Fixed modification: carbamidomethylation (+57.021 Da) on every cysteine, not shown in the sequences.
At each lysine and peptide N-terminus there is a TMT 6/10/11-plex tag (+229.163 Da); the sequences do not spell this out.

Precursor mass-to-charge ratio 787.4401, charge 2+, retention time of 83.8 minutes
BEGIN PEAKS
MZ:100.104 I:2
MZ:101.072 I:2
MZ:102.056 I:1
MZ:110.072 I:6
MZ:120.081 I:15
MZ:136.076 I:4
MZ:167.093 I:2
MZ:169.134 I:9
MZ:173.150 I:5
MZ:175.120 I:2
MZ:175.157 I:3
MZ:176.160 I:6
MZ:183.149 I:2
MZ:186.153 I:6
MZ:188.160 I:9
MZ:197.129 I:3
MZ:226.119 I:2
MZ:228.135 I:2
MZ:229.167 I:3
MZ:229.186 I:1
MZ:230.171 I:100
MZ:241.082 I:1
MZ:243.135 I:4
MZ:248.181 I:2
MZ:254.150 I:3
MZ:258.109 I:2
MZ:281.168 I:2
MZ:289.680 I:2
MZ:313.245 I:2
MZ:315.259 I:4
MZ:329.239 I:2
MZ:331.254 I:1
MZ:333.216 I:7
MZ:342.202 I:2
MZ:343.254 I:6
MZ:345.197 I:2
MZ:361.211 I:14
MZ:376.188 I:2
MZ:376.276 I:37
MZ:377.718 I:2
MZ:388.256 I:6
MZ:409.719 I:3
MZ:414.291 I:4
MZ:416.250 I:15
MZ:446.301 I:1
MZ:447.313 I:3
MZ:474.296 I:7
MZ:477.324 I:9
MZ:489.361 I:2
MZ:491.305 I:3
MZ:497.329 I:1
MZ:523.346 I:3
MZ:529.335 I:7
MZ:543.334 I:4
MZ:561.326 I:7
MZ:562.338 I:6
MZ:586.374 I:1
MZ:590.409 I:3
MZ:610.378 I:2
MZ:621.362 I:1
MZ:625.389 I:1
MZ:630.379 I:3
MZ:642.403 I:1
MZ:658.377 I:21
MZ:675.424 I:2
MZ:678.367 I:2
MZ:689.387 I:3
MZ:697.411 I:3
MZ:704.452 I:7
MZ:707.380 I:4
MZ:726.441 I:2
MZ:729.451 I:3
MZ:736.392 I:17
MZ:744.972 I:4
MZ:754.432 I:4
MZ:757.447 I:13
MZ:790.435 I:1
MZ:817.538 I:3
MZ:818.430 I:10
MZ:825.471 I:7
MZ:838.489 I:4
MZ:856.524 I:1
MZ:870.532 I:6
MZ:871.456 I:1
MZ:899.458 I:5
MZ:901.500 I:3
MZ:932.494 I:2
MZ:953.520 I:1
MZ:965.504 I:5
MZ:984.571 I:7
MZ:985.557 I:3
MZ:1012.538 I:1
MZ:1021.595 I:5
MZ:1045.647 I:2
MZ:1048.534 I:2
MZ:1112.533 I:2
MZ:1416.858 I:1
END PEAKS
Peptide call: MLFDYLADK
Match confidence: high
Modified residues: only the fixed ones | Elemental formula: C68[13C]8H118N12[15N]2O19S | Monoisotopic mass: 1572.8627 Da | Bond coverage: 8 of 8 | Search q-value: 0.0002 | Taxon: Mus musculus | Observed mass: 1572.866 Da | Residues whose order the peaks leave open: none
What each peak is:
m/z 230.171: intact tag
m/z 376.276: y1
m/z 736.392: b4
m/z 120.081: imm F
m/z 361.211: b1
m/z 333.216: a1
m/z 474.296: b2
m/z 562.338: y3
m/z 899.458: b5
m/z 838.489: y5
m/z 136.076: imm Y
m/z 491.305: y2
m/z 675.424: y4
m/z 376.188: internal-LFD
m/z 1012.538: b6
m/z 871.456: a5
m/z 446.301: a2
m/z 621.362: b3
m/z 953.520: y6
Probably co-isolated: WLEVINITK [z=2] - y2 477.324, b2 529.335, y3 590.409, b3 658.377, y4 704.452, b4 757.447, y5 817.538, b5 870.532, b6 984.571, y7 1045.647

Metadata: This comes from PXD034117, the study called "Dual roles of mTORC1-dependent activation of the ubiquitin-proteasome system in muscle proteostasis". Source species: Mus musculus. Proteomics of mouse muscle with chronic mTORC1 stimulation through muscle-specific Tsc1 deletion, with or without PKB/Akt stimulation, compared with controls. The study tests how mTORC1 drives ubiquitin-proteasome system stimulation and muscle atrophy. Recorded for this sample: material: skeletal muscle. Protein digestion was performed with trypsin. Instrument of acquisition: Q Exactive HF.